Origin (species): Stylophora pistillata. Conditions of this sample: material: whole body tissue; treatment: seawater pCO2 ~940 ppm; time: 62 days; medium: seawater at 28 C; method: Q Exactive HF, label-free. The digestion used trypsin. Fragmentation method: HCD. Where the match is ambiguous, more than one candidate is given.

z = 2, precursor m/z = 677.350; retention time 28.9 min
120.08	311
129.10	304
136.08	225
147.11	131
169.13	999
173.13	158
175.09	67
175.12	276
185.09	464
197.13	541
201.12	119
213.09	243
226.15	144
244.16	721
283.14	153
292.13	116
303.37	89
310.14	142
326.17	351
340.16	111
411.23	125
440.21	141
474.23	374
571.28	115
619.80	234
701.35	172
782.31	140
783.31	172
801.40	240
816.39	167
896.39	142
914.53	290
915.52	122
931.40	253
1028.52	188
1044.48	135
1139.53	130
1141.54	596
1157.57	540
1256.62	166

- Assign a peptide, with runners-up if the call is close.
    PVENLEEEGLPK | very high, 99%

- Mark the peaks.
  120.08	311 n/a
129.10	304 y(1)-H2O
136.08	225 n/a
147.11	131 y(1)
169.13	999 a(2)
173.13	158 n/a
175.09	67 n/a
175.12	276 n/a
185.09	464 n/a
197.13	541 b(2)
201.12	119 n/a
213.09	243 n/a
226.15	144 y(2)-H2O
244.16	721 y(2)
283.14	153 n/a
292.13	116 n/a
303.37	89 n/a
310.14	142 n/a
326.17	351 b(3)
340.16	111 n/a
411.23	125 n/a
440.21	141 b(4)
474.23	374 n/a
571.28	115 n/a
619.80	234 n/a
701.35	172 n/a
782.31	140 n/a
783.31	172 n/a
801.40	240 y(7)
816.39	167 n/a
896.39	142 n/a
914.53	290 n/a
915.52	122 n/a
931.40	253 n/a
1028.52	188 y(9)
1044.48	135 n/a
1139.53	130 n/a
1141.54	596 n/a
1157.57	540 y(10)
1256.62	166 n/a

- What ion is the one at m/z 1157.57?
  The signal at m/z 1157.57 corresponds to y(10), namely the last 10 residues (ENLEEEGLPK), charge 1+.

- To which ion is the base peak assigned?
  The peak at m/z 169.13 is the ion a(2), which here means the first 2 residues (PV), charge 1+, minus CO.

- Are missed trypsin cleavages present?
  None were missed.

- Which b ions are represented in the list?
  b2, b3 and b4.